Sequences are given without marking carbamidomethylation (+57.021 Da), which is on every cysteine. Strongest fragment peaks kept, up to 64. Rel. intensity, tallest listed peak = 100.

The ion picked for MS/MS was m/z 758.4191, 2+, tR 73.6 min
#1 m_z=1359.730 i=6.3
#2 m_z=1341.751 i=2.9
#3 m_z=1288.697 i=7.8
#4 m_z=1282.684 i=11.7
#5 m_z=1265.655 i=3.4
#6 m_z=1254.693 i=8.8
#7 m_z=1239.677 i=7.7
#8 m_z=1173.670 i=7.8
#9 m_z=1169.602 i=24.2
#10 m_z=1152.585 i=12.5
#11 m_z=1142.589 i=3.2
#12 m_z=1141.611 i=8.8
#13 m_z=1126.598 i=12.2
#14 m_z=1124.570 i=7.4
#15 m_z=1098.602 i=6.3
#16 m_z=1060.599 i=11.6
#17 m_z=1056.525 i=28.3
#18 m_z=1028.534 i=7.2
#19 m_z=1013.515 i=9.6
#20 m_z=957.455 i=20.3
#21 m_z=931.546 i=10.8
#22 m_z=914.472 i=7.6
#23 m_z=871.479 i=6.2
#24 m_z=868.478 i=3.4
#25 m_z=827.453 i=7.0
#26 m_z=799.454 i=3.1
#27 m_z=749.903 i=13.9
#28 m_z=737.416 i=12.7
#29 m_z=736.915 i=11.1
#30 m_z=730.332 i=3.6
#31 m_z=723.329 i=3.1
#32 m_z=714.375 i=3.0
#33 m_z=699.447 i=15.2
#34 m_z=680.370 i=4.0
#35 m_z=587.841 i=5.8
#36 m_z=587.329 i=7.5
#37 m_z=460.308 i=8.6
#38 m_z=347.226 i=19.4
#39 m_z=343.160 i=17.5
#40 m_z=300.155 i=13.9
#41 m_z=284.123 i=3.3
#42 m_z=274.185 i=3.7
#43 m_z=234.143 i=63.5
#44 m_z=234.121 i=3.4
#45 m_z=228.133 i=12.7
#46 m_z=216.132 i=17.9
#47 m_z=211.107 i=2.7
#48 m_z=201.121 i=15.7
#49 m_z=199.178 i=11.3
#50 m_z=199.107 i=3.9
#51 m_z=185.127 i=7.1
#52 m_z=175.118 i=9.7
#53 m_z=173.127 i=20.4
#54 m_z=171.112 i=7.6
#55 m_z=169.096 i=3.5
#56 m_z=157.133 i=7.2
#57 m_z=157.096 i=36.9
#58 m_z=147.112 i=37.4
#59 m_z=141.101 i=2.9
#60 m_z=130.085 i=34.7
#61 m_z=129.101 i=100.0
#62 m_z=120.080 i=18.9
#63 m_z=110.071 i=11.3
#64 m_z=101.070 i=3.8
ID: [Carbamyl]-LADLESREVLLSK, probability 90%
PTMs: carbamylation on the N-terminus
Formula: C65H114N18O23
Precursor mass error: -4.5 ppm
Matched intensity: 71%
Bond coverage: 10 of 12
Taxon: Streptomyces coelicolor
Labelled peaks:
- a1, 129.101
- y1-NH3, 130.085
- y1, 147.112
- b1, 157.096
- LS-CO internal, 173.127
- LS internal, 201.121
- y2-H2O, 216.132
- b2, 228.133
- y2, 234.143
- ADL internal, 300.155
- b3, 343.160
- y3, 347.226
- y4, 460.308
- y12²⁺, 680.370
- prec-NH3²⁺, 749.903
- y8, 931.546
- b8, 957.455
- a9, 1028.534
- b9, 1056.525
- y9, 1060.599
- a10, 1141.611
- b10-NH3, 1152.585
- b10, 1169.602
- y10, 1173.670
- a11, 1254.693
- b11-NH3, 1265.655
- b11, 1282.684
- y11, 1288.697
- y12, 1359.730

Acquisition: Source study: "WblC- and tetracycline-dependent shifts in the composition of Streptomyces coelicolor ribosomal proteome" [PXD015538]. The sample material stems from Streptomyces coelicolor A3(2). Conditions of this sample: strain: A3(2); material: 70S ribosome fraction; genotype: wblC deletion mutant; treatment: tetracycline; dose: 0.25 µg/ml; time: 2 h. The peptides result from digestion with trypsin. Setup: Q Exactive, HCD.